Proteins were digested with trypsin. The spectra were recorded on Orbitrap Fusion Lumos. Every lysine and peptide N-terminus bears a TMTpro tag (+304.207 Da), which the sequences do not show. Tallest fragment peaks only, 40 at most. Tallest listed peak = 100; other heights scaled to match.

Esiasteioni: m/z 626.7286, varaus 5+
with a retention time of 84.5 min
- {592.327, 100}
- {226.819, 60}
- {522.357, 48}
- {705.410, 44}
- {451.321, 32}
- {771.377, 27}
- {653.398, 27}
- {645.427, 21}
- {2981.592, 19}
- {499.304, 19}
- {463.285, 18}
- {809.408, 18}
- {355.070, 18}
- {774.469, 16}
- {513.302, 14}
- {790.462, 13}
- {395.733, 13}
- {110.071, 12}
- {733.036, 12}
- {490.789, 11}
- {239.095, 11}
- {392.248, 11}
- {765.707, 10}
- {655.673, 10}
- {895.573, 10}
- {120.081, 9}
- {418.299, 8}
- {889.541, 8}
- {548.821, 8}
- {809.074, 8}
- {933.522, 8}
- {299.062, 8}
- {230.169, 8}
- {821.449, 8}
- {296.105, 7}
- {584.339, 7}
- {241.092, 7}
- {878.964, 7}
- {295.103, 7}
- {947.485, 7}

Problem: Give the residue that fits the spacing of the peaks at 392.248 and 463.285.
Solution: Subtraction gives 71.037, which matches the residue mass of alanine (A) (71.037).

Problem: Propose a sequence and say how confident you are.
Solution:
- SAELLDTMAHDYRQLYQHMAK (0.99)

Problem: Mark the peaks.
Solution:
* 451.32 = y1
* 522.36 = y2
* 653.40 = y3
* 790.46 = y4
* 395.73 = y4^2+
* 821.45 = y10^2+
* 878.96 = y11^2+
* 947.49 = y12^2+
* 655.67 = y13^3+
* 733.04 = y15^3+
* 771.38 = y16^3+
* 809.07 = y17^3+
* 392.25 = b1
* 463.29 = b2
* 592.33 = b3
* 705.41 = b4
* 933.52 = b6
* 110.07 = immonium H
* 809.41 = y17^3+ M+1

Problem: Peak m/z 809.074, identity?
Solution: Peak m/z 809.074 -> y17^3+: the last 17 residues (LDTMAHDYRQLYQHMAK), charge 3+.

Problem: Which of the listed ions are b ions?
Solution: b1, b2, b3, b4 and b6.

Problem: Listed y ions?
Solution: y1, y2, y3, y4, y10, y11, y12, y13, y15, y16 and y17.

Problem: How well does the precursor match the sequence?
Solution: The m/z should be 626.7279 in theory, so the error is +1.1 ppm.